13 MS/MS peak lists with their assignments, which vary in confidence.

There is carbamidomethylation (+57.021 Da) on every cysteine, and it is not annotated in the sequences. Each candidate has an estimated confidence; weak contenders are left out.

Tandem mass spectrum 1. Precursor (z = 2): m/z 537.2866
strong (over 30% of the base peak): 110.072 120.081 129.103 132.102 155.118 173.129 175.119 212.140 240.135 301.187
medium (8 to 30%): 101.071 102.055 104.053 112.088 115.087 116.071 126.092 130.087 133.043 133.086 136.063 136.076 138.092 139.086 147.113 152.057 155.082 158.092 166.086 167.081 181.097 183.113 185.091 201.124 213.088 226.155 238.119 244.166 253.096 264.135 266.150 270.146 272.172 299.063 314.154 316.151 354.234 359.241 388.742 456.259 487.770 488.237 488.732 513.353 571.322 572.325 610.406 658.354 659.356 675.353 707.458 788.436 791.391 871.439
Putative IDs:
1. KPTIVDCGAL [90%]
Modifications: only the fixed ones | Bond coverage: 3 of 9
Annotation:
y1: 132.102
immonium C(cam): 133.043
b2: 226.155
b8: 871.439

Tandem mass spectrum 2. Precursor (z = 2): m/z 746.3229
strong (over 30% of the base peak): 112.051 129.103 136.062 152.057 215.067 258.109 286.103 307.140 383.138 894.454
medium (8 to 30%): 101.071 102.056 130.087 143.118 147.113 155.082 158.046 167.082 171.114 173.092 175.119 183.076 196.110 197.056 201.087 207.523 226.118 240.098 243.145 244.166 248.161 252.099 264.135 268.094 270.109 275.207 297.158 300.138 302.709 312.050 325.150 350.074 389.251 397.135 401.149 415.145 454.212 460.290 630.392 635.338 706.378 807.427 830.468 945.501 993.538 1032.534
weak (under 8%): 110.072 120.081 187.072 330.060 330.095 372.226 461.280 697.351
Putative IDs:
1. EAS[Phospho]MVSTASSNVTK [99%]
Modifications: phosphorylation on S3 | Bond coverage: 9 of 13
Annotation:
a1: 102.056
y1-H2O: 129.103
y1-NH3: 130.087
y1: 147.113
a2: 173.092
b2-H2O: 183.076
b2: 201.087
y2: 248.161
b3-H3PO4: 270.109
b3-H2O: 350.074
b4-H3PO4: 401.149
y4: 461.280
y6: 635.338
y7: 706.378
y8: 807.427
y9: 894.454
y10: 993.538

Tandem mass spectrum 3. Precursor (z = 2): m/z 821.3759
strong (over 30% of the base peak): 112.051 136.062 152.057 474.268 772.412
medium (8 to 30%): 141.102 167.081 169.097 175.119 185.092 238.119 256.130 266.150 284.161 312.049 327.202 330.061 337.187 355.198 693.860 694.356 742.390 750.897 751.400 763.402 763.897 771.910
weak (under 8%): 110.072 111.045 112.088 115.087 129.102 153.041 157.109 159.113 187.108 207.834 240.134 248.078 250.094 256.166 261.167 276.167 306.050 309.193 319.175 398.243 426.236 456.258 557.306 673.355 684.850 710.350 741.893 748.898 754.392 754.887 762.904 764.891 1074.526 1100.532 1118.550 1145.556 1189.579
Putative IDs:
1. APSVAGSNTTTT[Phospho]PTTR [80%]
2. APSVAGS[Phospho]NTTTTPTTR [10%]
The fragments leave the site open.
Annotation (best match):
immonium R-NH3: 112.088
a2: 141.102
y1-H2O: 157.109
b2: 169.097
y1: 175.119
b3-H2O: 238.119
b3: 256.130
internal-PSV-H2O: 266.150
y2: 276.167
internal-PSV: 284.161
a4: 327.202
b4-H2O: 337.187
b4: 355.198
a5: 398.243
b5: 426.236
y4-H2O: 456.258
y4: 474.268
y5-H3PO4: 557.306
y11-H3PO4: 1118.550
y12-H3PO4: 1189.579

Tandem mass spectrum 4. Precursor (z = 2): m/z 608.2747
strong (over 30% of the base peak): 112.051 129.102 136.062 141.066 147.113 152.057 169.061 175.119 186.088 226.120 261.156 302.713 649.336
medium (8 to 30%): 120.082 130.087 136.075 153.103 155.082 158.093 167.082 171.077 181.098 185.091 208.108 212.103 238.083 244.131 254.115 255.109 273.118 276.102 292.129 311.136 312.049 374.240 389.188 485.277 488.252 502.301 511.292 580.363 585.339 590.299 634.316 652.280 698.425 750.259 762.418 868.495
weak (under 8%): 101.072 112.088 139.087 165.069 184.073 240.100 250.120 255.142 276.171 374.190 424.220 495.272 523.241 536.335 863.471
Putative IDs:
1. ANS[Phospho]TIM[Oxidation]QLNK [90%]
2. ANST[Phospho]IM[Oxidation]QLNK [5%]
The fragments leave the site open.
Modifications: phosphorylation on S3 and oxidation on M6 | Bond coverage: 8 of 9
Annotation (best match):
immonium Q: 101.072
y1-H2O: 129.102
y1-NH3: 130.087
y1: 147.113
a2: 158.093
b2-NH3: 169.061
b2: 186.088
y2-NH3: 244.131
b3-H3PO4: 255.109
y2: 261.156
y3: 374.240
internal-IM[Oxidation]Q: 389.188
y4-NH3: 485.277
y4: 502.301
y5-CH4SO: 585.339
y5: 649.336
y6-CH4SO: 698.425
y6: 762.418
y7: 863.471

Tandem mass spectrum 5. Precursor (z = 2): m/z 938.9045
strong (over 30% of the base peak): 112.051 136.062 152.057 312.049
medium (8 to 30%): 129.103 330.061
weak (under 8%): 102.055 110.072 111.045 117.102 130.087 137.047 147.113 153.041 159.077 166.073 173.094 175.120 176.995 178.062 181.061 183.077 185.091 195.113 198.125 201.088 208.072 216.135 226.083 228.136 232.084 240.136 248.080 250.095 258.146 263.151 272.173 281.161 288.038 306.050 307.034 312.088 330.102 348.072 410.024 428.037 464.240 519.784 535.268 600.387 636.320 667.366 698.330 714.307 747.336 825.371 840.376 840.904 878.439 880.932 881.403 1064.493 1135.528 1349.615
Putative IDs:
1. KST[Phospho]MDVAADNQTASTEK [65%]
2. KS[Phospho]TMDVAADNQTASTEK [20%]
The fragments leave the site open.
Annotation (best match):
immonium E: 102.055
y1-H2O: 129.103
y1-NH3: 130.087
y1: 147.113
b2-H2O: 198.125
b2: 216.135
y2-H2O: 258.146
y4: 464.240
y5: 535.268
y6: 636.320
y10: 1064.493
y11: 1135.528
y13: 1349.615

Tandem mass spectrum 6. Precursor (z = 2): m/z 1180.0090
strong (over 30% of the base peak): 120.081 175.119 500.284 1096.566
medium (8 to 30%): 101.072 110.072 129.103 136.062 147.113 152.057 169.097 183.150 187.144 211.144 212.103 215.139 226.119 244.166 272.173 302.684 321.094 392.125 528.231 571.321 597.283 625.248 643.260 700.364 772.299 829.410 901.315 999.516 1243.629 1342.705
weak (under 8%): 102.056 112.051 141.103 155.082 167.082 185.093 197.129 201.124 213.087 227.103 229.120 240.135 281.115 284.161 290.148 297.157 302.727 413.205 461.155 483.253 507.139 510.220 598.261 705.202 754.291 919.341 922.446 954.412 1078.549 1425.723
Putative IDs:
1. TIS[Phospho]EDDEM[Oxidation]VFPGIEEAPLDR [95%]
Modifications: phosphorylation on S3 and oxidation on M8 | Bond coverage: 11 of 19
Annotation:
immonium E: 102.056
immonium F: 120.081
internal-AP-CO: 141.103
internal-PG: 155.082
internal-AP: 169.097
y1: 175.119
internal-PL-CO: 183.150
a2: 187.144
b2-H2O: 197.129
internal-LD-CO: 201.124
internal-PL: 211.144
b2: 215.139
internal-LD: 229.120
b3-H3PO4: 284.161
y2: 290.148
b4-H3PO4: 413.205
y4-NH3: 483.253
y4: 500.284
internal-DDEM[Oxidation]: 507.139
b5-H3PO4: 528.231
y5: 571.321
b6-H3PO4: 643.260
y6: 700.364
b7-H3PO4: 772.299
y7: 829.410
b8-H3PO4: 919.341
y9: 999.516
y10-H2O: 1078.549
y10: 1096.566
y11: 1243.629
y12: 1342.705

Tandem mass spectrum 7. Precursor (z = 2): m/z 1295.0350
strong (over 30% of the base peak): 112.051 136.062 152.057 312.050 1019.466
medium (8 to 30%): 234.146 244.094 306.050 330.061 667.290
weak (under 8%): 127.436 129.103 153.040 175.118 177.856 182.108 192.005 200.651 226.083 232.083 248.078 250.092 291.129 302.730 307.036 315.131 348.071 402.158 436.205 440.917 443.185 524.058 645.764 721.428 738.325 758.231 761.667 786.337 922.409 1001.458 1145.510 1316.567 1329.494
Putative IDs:
1. SADQSTAGDTQIGNGS[Phospho]PPSAGSSSDSK [90%]
Modifications: phosphorylation on S16 | Bond coverage: 7 of 26
Annotation:
y1-H2O: 129.103
y2: 234.146
b4: 402.158
y4: 436.205
y7: 667.290
y8: 738.325
y10: 922.409
y11-H2O: 1001.458
y11: 1019.466
y13-H3PO4: 1145.510
y15-H3PO4: 1316.567

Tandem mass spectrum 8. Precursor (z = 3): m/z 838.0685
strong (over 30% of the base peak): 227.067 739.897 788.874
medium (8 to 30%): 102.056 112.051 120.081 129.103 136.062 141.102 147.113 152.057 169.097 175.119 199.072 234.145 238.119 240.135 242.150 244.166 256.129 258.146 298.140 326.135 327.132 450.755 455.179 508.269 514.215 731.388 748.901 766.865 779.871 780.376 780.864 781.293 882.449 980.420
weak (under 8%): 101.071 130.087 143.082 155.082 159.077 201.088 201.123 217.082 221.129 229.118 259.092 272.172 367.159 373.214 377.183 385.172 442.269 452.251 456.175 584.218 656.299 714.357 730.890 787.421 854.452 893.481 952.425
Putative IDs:
1. SSSLNRS[Phospho]PAPGTQQQIQAEAFSK [35%]
2. S[Phospho]SSLNRSPAPGTQQQIQAEAFSK [30%]
3. SS[Phospho]SLNRSPAPGTQQQIQAEAFSK [10%]
4. SSS[Phospho]LNRSPAPGTQQQIQAEAFSK [10%]
The fragments leave the site open.
Annotation (best match):
immonium Q: 101.071
immonium E: 102.056
immonium F: 120.081
y1-H2O: 129.103
y1-NH3: 130.087
y1: 147.113
y2: 234.145
y4: 452.251
b7-H3PO4: 714.357
b9-H3PO4: 882.449
y8: 893.481
a9: 952.425
b9: 980.420

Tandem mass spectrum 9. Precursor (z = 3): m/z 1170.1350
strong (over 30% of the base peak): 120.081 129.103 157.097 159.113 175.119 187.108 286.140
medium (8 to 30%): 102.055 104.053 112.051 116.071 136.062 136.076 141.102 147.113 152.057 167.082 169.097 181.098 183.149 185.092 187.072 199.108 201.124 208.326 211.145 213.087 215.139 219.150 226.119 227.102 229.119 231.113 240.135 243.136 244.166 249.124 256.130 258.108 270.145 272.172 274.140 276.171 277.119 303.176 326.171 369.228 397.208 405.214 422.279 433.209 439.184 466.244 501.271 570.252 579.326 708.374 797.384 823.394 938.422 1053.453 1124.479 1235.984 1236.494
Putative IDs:
1. GVEFVGGGTSNGYNFKDEDDT[Phospho]DADDDELYQR [40%]
2. GVEFVGGGTS[Phospho]NGYNFKDEDDTDADDDELYQR [25%]
3. GVEFVGGGT[Phospho]SNGYNFKDEDDTDADDDELYQR [15%]
4. GVEFVGGGTSNGY[Phospho]NFKDEDDTDADDDELYQR [10%]
The fragments leave the site open.
Annotation (best match):
immonium E: 102.055
immonium F: 120.081
a2: 129.103
immonium Y: 136.076
b2: 157.097
y1: 175.119
b3: 286.140
y2: 303.176
a4: 405.214
b4: 433.209
y3: 466.244
y4: 579.326
y5: 708.374
y6: 823.394
y7: 938.422
y8: 1053.453
y9: 1124.479

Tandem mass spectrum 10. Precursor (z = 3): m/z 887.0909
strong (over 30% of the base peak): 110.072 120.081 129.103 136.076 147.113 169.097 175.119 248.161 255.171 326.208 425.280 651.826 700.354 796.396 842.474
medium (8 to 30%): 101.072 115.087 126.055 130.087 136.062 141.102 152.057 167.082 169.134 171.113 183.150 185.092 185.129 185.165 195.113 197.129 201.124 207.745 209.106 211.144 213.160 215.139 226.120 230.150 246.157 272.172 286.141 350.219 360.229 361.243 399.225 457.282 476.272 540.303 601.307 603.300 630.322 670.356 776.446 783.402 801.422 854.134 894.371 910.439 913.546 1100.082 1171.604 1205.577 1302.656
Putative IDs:
1. S[Phospho]NSDHIQIALTPPPTSHYSLSSAR [65%]
2. SNSDHIQIALT[Phospho]PPPTSHYSLSSAR [20%]
The fragments leave the site open.
Annotation (best match):
immonium Q: 101.072
immonium H: 110.072
immonium Y: 136.076
y1: 175.119
y2: 246.157
internal-PTS: 286.141
y11++: 603.300
b12-H3PO4++: 630.322
y12++: 651.826
y13++: 700.354
y7: 783.402
y12: 1302.656

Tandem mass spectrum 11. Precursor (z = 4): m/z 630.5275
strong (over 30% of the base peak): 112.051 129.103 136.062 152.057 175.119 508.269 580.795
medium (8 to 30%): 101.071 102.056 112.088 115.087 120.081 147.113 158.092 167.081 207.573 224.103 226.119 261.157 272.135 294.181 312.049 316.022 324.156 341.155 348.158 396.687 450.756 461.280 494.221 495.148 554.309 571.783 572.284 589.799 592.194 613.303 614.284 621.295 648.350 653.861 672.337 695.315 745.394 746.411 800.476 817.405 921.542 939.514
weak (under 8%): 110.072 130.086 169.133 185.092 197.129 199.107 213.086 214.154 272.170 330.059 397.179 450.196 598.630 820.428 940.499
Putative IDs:
1. TS[Phospho]PEPPVPDDQRT[Phospho]PPPPTFAGR [85%]
2. T[Phospho]SPEPPVPDDQRT[Phospho]PPPPTFAGR [5%]
The fragments leave the site open.
Modifications: phosphorylation on S2 and phosphorylation on T13 | Bond coverage: 6 of 21
Annotation (best match):
immonium Q: 101.071
immonium E: 102.056
immonium R-NH3: 112.088
immonium F: 120.081
y1-NH3: 158.092
y1: 175.119
b4-H3PO4: 397.179
b5-H3PO4: 494.221
b4: 495.148
b5: 592.194
y6: 648.350
y12-H3PO4++: 653.861
y7: 745.394
y15-H3PO4++: 817.405
y9: 939.514

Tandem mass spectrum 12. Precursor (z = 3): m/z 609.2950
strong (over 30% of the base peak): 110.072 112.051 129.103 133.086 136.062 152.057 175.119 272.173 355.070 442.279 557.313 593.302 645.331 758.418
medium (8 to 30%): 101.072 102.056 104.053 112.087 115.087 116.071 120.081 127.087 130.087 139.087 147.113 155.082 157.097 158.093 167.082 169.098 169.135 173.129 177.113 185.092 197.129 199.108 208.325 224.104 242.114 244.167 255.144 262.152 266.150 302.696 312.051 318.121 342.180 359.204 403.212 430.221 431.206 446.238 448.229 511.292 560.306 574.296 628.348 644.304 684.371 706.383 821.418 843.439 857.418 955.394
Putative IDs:
1. GRSS[Phospho]VATSEIIAQSPSR [30%]
2. GRSSVAT[Phospho]SEIIAQSPSR [25%]
3. GRS[Phospho]SVATSEIIAQSPSR [20%]
4. GRSSVATS[Phospho]EIIAQSPSR [10%]
The fragments leave the site open.
Annotation (best match):
immonium Q: 101.072
immonium E: 102.056
immonium R-NH3: 112.087
y1-NH3: 158.093
y1: 175.119
y2: 262.152
y3-NH3: 342.180
y3: 359.204
y4: 446.238
y5: 574.296
y6: 645.331
y7: 758.418
b9-H3PO4: 857.418
b9: 955.394

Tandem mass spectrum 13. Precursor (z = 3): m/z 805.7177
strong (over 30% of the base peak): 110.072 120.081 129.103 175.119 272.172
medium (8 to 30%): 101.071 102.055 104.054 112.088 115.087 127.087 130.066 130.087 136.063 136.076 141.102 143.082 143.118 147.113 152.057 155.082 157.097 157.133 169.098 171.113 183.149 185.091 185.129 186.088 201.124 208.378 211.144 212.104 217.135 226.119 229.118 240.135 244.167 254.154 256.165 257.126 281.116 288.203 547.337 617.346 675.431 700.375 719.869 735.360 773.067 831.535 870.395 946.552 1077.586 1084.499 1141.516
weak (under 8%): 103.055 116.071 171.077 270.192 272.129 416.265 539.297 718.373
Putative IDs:
1. RIS[Phospho]ETDGEVDGVMDGVKPFKR [60%]
2. RISET[Phospho]DGEVDGVMDGVKPFKR [40%]
The fragments leave the site open.
Annotation (best match):
immonium E: 102.055
immonium M: 104.054
immonium R-NH3: 112.088
immonium F: 120.081
b2-NH3++: 127.087
y1: 175.119
y3-NH3++: 217.135
b2: 270.192
y7++: 416.265
y9++: 539.297
y4: 547.337
y11++: 617.346
y5: 675.431
parent-H3PO4+++: 773.067
y7: 831.535
b8-H3PO4: 870.395
y8: 946.552
y9: 1077.586
b10-H3PO4: 1084.499
b11-H3PO4: 1141.516

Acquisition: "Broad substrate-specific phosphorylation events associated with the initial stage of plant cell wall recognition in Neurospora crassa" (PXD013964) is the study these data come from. The sample originates from Neurospora crassa. Proteins were proteolysed with trypsin. Spectrometer: Q Exactive.